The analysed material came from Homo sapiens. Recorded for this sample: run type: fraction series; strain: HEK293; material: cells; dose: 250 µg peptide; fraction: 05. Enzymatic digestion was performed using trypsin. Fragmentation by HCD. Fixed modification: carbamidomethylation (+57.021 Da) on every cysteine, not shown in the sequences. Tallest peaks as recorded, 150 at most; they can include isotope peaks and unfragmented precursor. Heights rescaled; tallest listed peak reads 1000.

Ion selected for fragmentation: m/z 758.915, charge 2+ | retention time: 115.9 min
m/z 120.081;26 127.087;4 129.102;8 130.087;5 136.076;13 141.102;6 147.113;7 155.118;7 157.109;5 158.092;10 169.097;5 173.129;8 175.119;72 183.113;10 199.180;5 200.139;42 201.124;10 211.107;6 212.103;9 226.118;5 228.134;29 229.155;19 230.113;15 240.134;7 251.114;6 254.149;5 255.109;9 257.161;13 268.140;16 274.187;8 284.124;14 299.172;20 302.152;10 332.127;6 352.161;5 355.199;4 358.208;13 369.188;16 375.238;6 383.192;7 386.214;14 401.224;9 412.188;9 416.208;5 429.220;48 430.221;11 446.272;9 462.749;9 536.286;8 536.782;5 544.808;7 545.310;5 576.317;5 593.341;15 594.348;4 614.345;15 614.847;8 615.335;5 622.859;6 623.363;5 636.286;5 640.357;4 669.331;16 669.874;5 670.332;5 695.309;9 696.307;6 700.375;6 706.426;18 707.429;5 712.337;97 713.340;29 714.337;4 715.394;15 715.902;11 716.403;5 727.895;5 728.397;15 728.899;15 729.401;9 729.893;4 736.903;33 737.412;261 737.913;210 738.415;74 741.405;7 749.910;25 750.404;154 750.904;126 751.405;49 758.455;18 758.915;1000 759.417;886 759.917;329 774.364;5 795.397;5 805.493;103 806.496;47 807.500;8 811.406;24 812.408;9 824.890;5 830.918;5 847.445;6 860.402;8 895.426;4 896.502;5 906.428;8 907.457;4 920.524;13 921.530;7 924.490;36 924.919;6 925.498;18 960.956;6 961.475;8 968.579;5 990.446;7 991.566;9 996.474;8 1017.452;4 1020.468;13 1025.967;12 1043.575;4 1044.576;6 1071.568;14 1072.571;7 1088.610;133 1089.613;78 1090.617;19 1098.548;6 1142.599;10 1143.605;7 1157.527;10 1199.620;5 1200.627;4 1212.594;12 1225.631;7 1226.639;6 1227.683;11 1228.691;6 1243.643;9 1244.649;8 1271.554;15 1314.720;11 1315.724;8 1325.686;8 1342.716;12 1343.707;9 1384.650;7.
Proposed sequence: (carb)-TQRPADVIFATVR
Estimated confidence: 99%
Matched intensity: 75%
Peak annotations:
- F immonium, 120.08
- internal PA-CO, 141.10
- y(1)-H2O, 157.11
- y(1)-NH3, 158.09
- internal PA, 169.10
- internal TV-CO, 173.13
- y(1), 175.12
- internal TV-H2O, 183.11
- internal TV, 201.12
- b(2)-H2O, 255.11
- y(2)-NH3, 257.16
- y(2), 274.19
- internal PAD, 284.12
- y(3)-NH3, 358.21
- y(3), 375.24
- internal PADV, 383.19
- a(3), 401.22
- b(3), 429.22
- b(3) iso1, 430.22
- y(4), 446.27
- b(8)++, 462.75
- b(9)++, 536.29
- y(10)++, 544.81
- y(10)++ iso1, 545.31
- y(5)-NH3, 576.32
- y(5), 593.34
- y(5) iso1, 594.35
- y(11)-NH3++, 614.35
- y(11)-NH3++ iso1, 614.85
- y(11)++, 622.86
- y(11)++ iso1, 623.36
- b(6)-NH3, 695.31
- b(6)-NH3 iso1, 696.31
- y(6), 706.43
- y(6) iso1, 707.43
- b(6), 712.34
- b(6) iso1, 713.34
- b(6) iso2, 714.34
- parent-H2O++, 749.91
- parent-NH3++, 750.40
- parent-NH3++ iso1, 750.90
- parent-NH3++ iso2, 751.41
- parent++, 758.92
- parent++ iso1, 759.42
- parent++ iso2, 759.92
- y(7), 805.49
- y(7) iso1, 806.50
- y(7) iso2, 807.50
- b(7), 811.41
- b(7) iso1, 812.41
- b(8)-NH3, 907.46
- y(8), 920.52
- y(8) iso1, 921.53
- b(8), 924.49
- b(8) iso1, 925.50
- y(9), 991.57
- b(9), 1071.57
- b(9) iso1, 1072.57
- y(10), 1088.61
- y(10) iso1, 1089.61
- y(10) iso2, 1090.62
- b(10), 1142.60
- b(10) iso1, 1143.61
- b(11)-H2O, 1225.63
- b(11)-H2O iso1, 1226.64
- y(11)-NH3, 1227.68
- y(11)-NH3 iso1, 1228.69
- b(11), 1243.64
- b(11) iso1, 1244.65
- a(12), 1314.72
- a(12) iso1, 1315.72
- b(12)-NH3, 1325.69
- b(12), 1342.72